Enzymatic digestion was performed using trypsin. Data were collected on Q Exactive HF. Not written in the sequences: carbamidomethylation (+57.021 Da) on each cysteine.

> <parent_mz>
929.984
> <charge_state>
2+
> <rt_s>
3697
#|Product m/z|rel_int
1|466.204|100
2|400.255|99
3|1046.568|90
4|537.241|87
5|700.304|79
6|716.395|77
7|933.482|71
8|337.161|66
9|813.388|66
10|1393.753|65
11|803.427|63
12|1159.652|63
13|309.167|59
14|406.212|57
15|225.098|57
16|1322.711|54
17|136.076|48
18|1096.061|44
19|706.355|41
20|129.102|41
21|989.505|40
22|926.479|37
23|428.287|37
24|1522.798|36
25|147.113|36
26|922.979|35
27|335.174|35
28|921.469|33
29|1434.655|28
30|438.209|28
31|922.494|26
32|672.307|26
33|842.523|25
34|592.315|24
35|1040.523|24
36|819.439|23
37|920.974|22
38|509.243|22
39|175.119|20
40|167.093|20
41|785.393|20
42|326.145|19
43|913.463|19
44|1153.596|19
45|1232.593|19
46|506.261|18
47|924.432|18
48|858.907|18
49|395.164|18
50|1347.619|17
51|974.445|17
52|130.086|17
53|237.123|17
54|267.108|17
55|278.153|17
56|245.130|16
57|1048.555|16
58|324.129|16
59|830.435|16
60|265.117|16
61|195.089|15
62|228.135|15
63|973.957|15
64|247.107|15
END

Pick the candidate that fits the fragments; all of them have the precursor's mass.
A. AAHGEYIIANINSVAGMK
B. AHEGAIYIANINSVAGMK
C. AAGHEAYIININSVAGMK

Candidate C. The number of matched b and y ions is 15 for A, 14 for B and 22 for C.

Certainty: 0.90
Peak annotations: y(1) 147.113, y(2) 278.153, y(3) 335.174, y(4) 406.212, y(6) 592.315, y(7) 706.355, y(8) 819.439, y(9) 933.482, y(10) 1046.568, y(11) 1159.652, y(12) 1322.711, y(13) 1393.753, y(14) 1522.798, y(15)++ 830.435, b(4) 337.161, b(5) 466.204, b(6) 537.241, b(7) 700.304, b(8) 813.388, b(9) 926.479, b(10) 1040.523, b(11) 1153.596, y(1)-H2O 129.102, y(1)-NH3 130.086, a(4) 309.167, a(5) 438.209, a(6) 509.243, a(7) 672.307, a(8) 785.393, parent-H2O++ 920.974, parent-NH3++ 921.469, int GH-CO 167.093, int GH 195.089, int IN 228.135, int HE 267.108, int GHE 324.129, int AGHE 395.164, immonium Y 136.076